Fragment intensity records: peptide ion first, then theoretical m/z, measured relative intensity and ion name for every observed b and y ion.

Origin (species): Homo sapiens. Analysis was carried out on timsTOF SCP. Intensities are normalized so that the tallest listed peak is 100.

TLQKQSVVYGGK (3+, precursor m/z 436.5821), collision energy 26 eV
1) 236.150:46 = b4++
2) 261.156:75 = y3+
3) 424.219:100 = y4+
4) 471.293:41 = b4+
5) 483.274:58 = y9++
6) 523.287:74 = y5+
7) 524.295:46 = b9++
8) 599.351:40 = b5+
9) 603.846:59 = y11++
10) 622.356:37 = y6+
11) 686.383:57 = b6+
12) 709.388:30 = y7+
13) 785.452:15 = b7+
14) 837.446:42 = y8+
15) 965.541:7 = y9+

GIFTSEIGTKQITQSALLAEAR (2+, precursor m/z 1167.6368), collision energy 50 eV
1) 318.181:68 = b3+
2) 375.199:76 = y3+
3) 419.229:74 = b4+
4) 446.236:79 = y4+
5) 559.320:57 = y5+
6) 635.304:100 = b6+
7) 748.388:46 = b7+
8) 805.409:28 = b8+
9) 830.473:50 = y8+
10) 906.457:12 = b9+
11) 1059.579:60 = y10+
12) 1172.663:32 = y11+

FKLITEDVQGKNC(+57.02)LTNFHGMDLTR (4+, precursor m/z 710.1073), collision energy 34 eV
1) 276.167:58 = y2+
2) 276.171:59 = b2+
3) 318.163:67 = y5++
4) 389.251:37 = y3+
5) 389.255:100 = b3+
6) 415.203:59 = y7++
7) 424.232:49 = b7++
8) 488.737:41 = y8++
9) 502.339:51 = b4+
10) 504.278:32 = y4+
11) 545.759:41 = y9++
12) 596.282:21 = y10++
13) 603.386:54 = b5+
14) 635.318:17 = y5+
15) 652.824:54 = y11++
16) 692.340:64 = y6+
17) 732.840:45 = y12++
18) 767.390:62 = b13++
19) 789.861:44 = y13++
20) 829.398:15 = y7+
21) 847.456:76 = b7+
22) 882.419:80 = y15++
23) 946.449:44 = y16++
24) 946.524:20 = b8+
25) 976.467:44 = y8+
26) 1090.510:17 = y9+
27) 1168.542:42 = y20++
28) 1191.557:10 = y10+

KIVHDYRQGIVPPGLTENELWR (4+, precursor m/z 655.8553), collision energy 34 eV
1) 297.174:41 = b5++
2) 302.166:8 = y4++
3) 341.255:41 = b3+
4) 361.198:51 = y2+
5) 474.282:50 = y3+
6) 478.314:25 = b4+
7) 520.785:23 = b8++
8) 549.296:51 = b9++
9) 593.341:22 = b5+
10) 603.325:13 = y4+
11) 605.838:100 = b10++
12) 655.372:100 = b11++
13) 656.338:31 = y11++
14) 703.899:14 = b12++
15) 717.368:60 = y5+
16) 780.936:32 = b14++
17) 837.478:39 = b15++
18) 846.410:33 = y6+
19) 947.458:27 = y7+
20) 1097.585:18 = b9+
21) 1210.669:5 = b10+
22) 1214.616:4 = y10+
23) 1406.790:17 = b12+

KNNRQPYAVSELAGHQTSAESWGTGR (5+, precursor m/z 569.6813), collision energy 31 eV
1) 332.164:21 = y6++
2) 333.188:12 = y3+
3) 369.704:41 = b6++
4) 390.210:100 = y4+
5) 451.236:30 = b7++
6) 486.754:44 = b8++
7) 513.289:9 = b4+
8) 536.288:11 = b9++
9) 576.289:50 = y5+
10) 663.321:34 = y6+
11) 736.386:42 = b13++
12) 738.401:32 = b6+
13) 792.363:22 = y7+
14) 833.426:25 = b15++
15) 897.456:35 = b16++
16) 901.464:21 = b7+
17) 972.501:27 = b8+

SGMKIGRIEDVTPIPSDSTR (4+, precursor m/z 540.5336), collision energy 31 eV
1) 259.144:51 = b5++
2) 276.167:29 = y2+
3) 331.659:47 = y6++
4) 363.199:69 = y3+
5) 365.705:55 = b7++
6) 404.196:34 = b4+
7) 478.226:71 = y4+
8) 486.768:29 = b9++
9) 517.280:6 = b5+
10) 536.785:37 = y10++
11) 544.282:83 = b10++
12) 565.258:85 = y5+
13) 593.816:100 = b11++
14) 594.299:38 = y11++
15) 644.340:87 = b12++
16) 662.310:76 = y6+
17) 692.866:21 = b13++
18) 730.403:26 = b7+
19) 793.413:28 = y14++
20) 843.487:12 = b8+
21) 1087.556:16 = b10+

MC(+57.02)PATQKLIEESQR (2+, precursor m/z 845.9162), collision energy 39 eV
1) 292.078:76 = b2+
2) 389.131:48 = b3+
3) 460.168:78 = b4+
4) 519.252:100 = y4+
5) 648.295:57 = y5+
6) 689.275:46 = b6+
7) 761.379:43 = y6+
8) 874.463:40 = y7+
9) 1002.558:57 = y8+
10) 1231.664:45 = y10+

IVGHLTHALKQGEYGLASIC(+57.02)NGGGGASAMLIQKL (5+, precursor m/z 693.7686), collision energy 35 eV
1) 213.160:36 = b2+
2) 388.255:43 = y3+
3) 407.240:49 = b4+
4) 452.270:48 = y8++
5) 501.340:100 = y4+
6) 520.324:64 = b5+
7) 573.321:92 = y12++
8) 614.424:48 = y5+
9) 621.372:54 = b6+
10) 628.367:90 = b12++
11) 692.888:97 = b13++
12) 745.464:44 = y6+
13) 758.431:26 = b7+
14) 774.420:44 = b14++
15) 802.931:62 = b15++
16) 816.501:69 = y7+
17) 894.991:27 = b17++
18) 903.533:56 = y8+
19) 938.507:72 = b18++
20) 942.552:50 = b9+
21) 1088.613:42 = y11+

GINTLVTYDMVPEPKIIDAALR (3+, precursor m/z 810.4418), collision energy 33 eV
1) 285.156:19 = b3+
2) 288.203:17 = y2+
3) 359.240:11 = y3+
4) 386.203:100 = b4+
5) 430.277:31 = y4+
6) 498.814:30 = y9++
7) 499.287:49 = b5+
8) 545.304:8 = y5+
9) 563.335:19 = y10++
10) 598.356:30 = b6+
11) 611.861:25 = y11++
12) 658.388:15 = y6+
13) 661.396:29 = y12++
14) 699.404:37 = b7+
15) 726.916:45 = y13++
16) 771.472:29 = y7+
17) 784.429:28 = y14++
18) 862.467:17 = b8+
19) 865.961:32 = y15++
20) 899.567:15 = y8+
21) 916.485:55 = y16++
22) 966.019:57 = y17++
23) 996.620:29 = y9+
24) 1022.561:22 = y18++
25) 1073.085:12 = y19++
26) 1130.106:16 = y20++
27) 1222.715:22 = y11+

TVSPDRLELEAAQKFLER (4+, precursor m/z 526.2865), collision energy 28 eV
1) 417.246:69 = y3+
2) 446.256:100 = y7++
3) 564.314:75 = y4+
4) 606.317:49 = b11++
5) 692.409:83 = y5+
6) 820.468:24 = y6+
7) 891.505:89 = y7+
8) 1011.547:60 = b9+

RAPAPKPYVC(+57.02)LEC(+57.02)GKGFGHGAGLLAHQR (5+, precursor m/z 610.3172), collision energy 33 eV
1) 303.178:24 = y2+
2) 312.682:29 = y5++
3) 325.198:28 = b3+
4) 359.722:27 = b7++
5) 369.224:44 = y6++
6) 396.235:57 = b4+
7) 433.254:28 = y8++
8) 440.236:100 = y3+
9) 441.253:42 = b8++
10) 461.764:29 = y9++
11) 490.787:31 = b9++
12) 493.288:27 = b5+
13) 511.274:29 = y4+
14) 530.294:33 = y10++
15) 558.805:17 = y11++
16) 570.803:22 = b10++
17) 621.383:42 = b6+
18) 624.358:41 = y5+
19) 627.345:34 = b11++
20) 632.339:23 = y12++
21) 660.850:25 = y13++
22) 691.866:23 = b12++
23) 724.897:23 = y14++
24) 737.442:18 = y6+
25) 753.408:31 = y15++
26) 794.463:19 = y7+
27) 833.423:15 = y16++
28) 864.440:8 = b15++
29) 865.500:17 = y8+
30) 881.499:9 = b8+
31) 897.944:13 = y17++
32) 922.522:44 = y9+
33) 980.568:16 = b9+
34) 1034.502:24 = y19++
35) 1059.581:4 = y10+
36) 1084.036:23 = y20++

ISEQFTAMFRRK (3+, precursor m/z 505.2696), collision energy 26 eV
1) 455.258:78 = y7++
2) 528.792:57 = y8++
3) 592.821:100 = y9++
4) 606.383:79 = y4+
5) 657.343:64 = y10++
6) 700.859:94 = y11++